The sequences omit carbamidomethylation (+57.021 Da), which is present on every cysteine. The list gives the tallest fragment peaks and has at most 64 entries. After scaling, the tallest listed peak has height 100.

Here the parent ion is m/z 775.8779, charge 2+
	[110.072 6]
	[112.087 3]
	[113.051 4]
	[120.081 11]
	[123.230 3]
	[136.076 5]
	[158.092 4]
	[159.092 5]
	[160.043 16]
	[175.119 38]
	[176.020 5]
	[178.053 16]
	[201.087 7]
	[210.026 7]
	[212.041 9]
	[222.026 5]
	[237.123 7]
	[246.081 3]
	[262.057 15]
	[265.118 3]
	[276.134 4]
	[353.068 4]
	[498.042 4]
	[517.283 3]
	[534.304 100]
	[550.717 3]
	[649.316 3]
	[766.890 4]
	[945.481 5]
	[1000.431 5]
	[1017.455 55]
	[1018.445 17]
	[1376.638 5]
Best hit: TYSWAHRDPVYR, probability 0.90
Chemical formula: C71H99N21O19
Monoisotopic mass: 1549.7426 Da
Matched intensity: 62%
Taxon: Leishmania tarentolae
Residues the ladder does not order: T1-Y2, S3-D8, P9-Y11
Fragment assignments: 175.12 = y1 +R, 534.30 = y4 +PVY, 265.12 = b2 +TY, 1017.46 = b8, 1376.64 = b11 +PVY, 158.09 = y1-NH3, 1000.43 = b8-NH3, 237.12 = a2, 110.07 = imm H, 112.09 = imm R-NH3, 136.08 = imm Y, 159.09 = imm W

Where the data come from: Organisms in this study: Leishmania tarentolae and Trypanosoma cruzi cruzi. Digestion of the proteins employed trypsin. Acquisition details: instrument Q Exactive, fragmentation HCD.